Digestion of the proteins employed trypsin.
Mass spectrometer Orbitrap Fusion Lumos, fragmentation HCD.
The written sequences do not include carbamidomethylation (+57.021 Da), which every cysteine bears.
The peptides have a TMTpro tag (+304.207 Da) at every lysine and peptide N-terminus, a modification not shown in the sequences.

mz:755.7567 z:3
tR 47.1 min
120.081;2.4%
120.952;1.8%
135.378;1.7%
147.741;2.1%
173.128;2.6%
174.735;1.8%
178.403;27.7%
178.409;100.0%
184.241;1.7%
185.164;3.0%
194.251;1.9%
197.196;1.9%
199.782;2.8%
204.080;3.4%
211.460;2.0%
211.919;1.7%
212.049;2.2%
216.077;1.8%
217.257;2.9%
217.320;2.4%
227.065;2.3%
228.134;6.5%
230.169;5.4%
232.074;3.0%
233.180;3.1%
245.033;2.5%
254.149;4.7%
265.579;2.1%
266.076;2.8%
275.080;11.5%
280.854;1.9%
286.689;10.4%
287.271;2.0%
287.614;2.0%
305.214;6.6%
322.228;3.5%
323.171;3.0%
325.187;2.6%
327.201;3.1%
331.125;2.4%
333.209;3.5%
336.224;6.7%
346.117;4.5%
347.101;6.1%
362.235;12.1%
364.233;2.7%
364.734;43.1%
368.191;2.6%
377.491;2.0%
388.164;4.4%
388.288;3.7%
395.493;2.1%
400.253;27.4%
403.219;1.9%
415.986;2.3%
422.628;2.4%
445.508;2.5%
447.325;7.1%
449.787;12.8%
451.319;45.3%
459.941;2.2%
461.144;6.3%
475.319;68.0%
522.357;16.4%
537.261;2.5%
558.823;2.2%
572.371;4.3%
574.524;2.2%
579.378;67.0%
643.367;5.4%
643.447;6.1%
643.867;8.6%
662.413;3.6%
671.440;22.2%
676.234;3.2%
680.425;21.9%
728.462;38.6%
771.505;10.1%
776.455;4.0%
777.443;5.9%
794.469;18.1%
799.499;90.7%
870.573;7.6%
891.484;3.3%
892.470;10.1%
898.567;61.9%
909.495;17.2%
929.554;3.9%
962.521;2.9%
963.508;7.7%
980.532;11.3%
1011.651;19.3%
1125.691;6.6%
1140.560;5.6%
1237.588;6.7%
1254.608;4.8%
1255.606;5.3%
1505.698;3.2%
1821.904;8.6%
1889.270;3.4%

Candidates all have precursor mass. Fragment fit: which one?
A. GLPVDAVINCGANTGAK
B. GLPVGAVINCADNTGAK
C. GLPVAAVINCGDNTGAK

Answer: B

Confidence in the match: 99%
Fragment assignments: y1 +K (451.32), y2 +A (522.36), y3 +G (579.38), y4 +T (680.43), y5 +N (794.47), y6 +D (909.50), y7 +A (980.53), y8 +C (1140.56), y9 +N (1254.61), b1 +G (362.24), b2 +L (475.32), b3 +P (572.37), b4 +V (671.44), b5 +G (728.46), b6 +A (799.50), b7 +V (898.57), b8 +I (1011.65), b9 +N (1125.69), y4-H2O (662.41), y5-H2O (776.46), y5-NH3 (777.44), y6-H2O (891.48), y6-NH3 (892.47), y7-H2O (962.52), y7-NH3 (963.51), y9-NH3 (1237.59), a2 (447.33), a4 (643.45), a6 (771.51), a7 (870.57), internal CA-CO (204.08), internal IN (228.13), internal CA (232.07), internal PVG (254.15), internal NC (275.08), internal PVGA (325.19), internal VIN (327.20), internal DNT (331.13), internal NCA (346.12), internal CAD (347.10), internal INC (388.16), internal NCAD (461.14), intact tag (305.21), y9 M+1 (1255.61)